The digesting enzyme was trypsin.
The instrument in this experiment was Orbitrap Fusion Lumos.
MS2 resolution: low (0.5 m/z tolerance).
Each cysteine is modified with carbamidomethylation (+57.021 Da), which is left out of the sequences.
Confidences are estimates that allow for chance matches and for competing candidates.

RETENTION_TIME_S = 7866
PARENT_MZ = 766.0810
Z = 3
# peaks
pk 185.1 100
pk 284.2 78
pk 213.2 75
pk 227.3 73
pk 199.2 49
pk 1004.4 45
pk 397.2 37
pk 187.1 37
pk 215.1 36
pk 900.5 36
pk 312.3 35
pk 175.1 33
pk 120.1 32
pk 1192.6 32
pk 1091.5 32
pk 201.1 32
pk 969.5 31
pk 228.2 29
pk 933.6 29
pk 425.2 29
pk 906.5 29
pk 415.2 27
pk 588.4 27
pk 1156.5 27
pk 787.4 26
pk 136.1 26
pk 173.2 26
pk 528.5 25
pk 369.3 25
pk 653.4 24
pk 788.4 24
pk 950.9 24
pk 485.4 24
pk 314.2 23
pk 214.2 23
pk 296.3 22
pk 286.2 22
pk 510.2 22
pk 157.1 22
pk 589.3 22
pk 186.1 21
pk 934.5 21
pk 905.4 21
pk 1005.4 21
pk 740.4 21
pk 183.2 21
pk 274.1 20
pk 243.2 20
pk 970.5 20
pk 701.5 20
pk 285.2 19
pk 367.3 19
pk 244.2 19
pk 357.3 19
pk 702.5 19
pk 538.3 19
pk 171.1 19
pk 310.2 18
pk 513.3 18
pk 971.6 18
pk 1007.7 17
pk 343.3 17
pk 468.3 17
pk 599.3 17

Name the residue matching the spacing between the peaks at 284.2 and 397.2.
The peaks are 113.0 apart, matching leucine or isoleucine (L/I) with residue mass 113.1.

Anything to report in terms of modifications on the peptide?
Negative.

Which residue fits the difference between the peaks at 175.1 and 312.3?
The residue matching the gap of 137.2 is histidine (H), residue mass 137.1.

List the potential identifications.
VLALTTDGGVTLWTQSDLLHR, 99%

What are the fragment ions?
y1+ = 175.1, a2+ = 185.1, b4++ = 199.2, b2+ = 213.2, b3+ = 284.2, y2+ = 312.3, a4+ = 369.3, b4+ = 397.2, y3+ = 425.2, y8++ = 485.4, y14+++ = 528.5, y4+ = 538.3, b6+ = 599.3, y5+ = 653.4, y6+ = 740.4, y17++ = 950.9, y8+ = 969.5, y8+ M+1 = 970.5

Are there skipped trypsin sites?
No site was missed.

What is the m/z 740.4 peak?
m/z 740.4 is assigned as y6+, that is, the last 6 residues (SDLLHR), charge 1+.

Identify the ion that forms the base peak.
At m/z 185.1: a2+, corresponding to the first 2 residues (VL), charge 1+, minus CO.